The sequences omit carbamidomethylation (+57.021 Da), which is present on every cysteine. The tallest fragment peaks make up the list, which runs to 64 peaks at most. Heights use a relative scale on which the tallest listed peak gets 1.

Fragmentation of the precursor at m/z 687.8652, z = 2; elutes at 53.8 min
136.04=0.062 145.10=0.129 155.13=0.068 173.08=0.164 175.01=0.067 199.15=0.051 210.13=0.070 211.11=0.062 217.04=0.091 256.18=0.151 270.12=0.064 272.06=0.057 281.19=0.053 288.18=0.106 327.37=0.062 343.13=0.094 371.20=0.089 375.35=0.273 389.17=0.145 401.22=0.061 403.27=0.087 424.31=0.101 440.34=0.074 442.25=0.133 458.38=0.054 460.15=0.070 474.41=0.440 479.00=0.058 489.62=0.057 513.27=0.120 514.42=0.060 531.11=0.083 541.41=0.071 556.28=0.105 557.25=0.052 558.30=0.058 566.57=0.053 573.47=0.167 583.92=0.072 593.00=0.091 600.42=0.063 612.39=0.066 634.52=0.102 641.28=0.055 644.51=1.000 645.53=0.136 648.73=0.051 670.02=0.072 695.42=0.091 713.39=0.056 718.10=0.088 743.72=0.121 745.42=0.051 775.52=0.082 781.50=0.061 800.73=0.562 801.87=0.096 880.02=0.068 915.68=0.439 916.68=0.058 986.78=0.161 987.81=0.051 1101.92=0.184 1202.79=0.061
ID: ATTDADGVAVVSLR 99%
Mods: none; Formula: C57H99N17O22; Residues the ladder does not order: A1-T2, L13-R14
Fragment ions: y2 (288.18), y3 (375.35), y4 (474.41), y5 (573.47), y6 (644.51), y7 (743.72), y8 (800.73), y9 (915.68), y9++ (458.38), y10 (986.78), y11 (1101.92), y12 (1202.79), b2 (173.08), b4 (389.17), b5 (460.15), y12-H2O++ (593.00), b2-H2O (155.13), b3-H2O (256.18), b4-H2O (371.20), b5-H2O (442.25), b8-H2O (713.39), a2 (145.10), y6 iso1 (645.53), y8 iso1 (801.87), y9 iso1 (916.68), y10 iso1 (987.81)

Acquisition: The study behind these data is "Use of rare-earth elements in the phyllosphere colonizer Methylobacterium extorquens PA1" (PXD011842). Sampled organism(s): Methylorubrum extorquens PA1. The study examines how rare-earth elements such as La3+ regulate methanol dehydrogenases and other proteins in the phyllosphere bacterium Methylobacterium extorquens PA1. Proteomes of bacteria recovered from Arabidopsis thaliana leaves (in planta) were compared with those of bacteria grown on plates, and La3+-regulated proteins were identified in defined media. The sample: strain: PA1; material: bacterial cells. Cleavage enzyme: trypsin. Acquisition: HCD on Orbitrap Fusion. Fragment tolerance: 0.5 m/z.